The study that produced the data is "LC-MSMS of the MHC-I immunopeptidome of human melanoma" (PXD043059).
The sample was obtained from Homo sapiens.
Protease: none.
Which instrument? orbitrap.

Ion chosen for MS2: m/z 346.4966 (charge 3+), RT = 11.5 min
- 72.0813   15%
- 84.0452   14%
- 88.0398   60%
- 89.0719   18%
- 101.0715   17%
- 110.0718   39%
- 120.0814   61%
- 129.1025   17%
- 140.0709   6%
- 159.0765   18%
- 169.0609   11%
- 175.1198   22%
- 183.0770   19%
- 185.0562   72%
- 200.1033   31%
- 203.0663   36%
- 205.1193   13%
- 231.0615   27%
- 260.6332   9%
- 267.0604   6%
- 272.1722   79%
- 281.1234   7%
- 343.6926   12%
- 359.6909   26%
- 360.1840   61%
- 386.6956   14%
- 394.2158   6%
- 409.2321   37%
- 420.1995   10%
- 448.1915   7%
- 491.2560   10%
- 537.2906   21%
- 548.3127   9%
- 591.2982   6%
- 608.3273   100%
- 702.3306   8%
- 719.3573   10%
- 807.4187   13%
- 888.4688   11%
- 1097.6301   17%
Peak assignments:
175.1198  y1 +R
272.1722  y2 +P
409.2321  y3 +H
205.1193  y3^2+
537.2906  y4 +Q
608.3273  y5 +A
807.4187  y7 +AQ
231.0615  b2 +DD
260.6332  y4-NH3^2+
591.2982  y5-NH3
719.3573  y6-NH3
360.1840  y6-NH3^2+
88.0398  a1
203.0663  a2
200.1033  internal AQ
84.0452  Imm-Q-NH3
101.0715  Imm-Q
110.0718  Imm-H
Possible sequences:
1. DDAQAQHPR, probability 0.99
Elemental formula: C41H64N16O16
Theoretical neutral mass: 1036.4686 Da
Precursor mass error: -0.6 ppm
Share of listed intensity explained: 61%
Cleavages seen: 6 of 8
Order not fixed by the main ion series: A3-Q4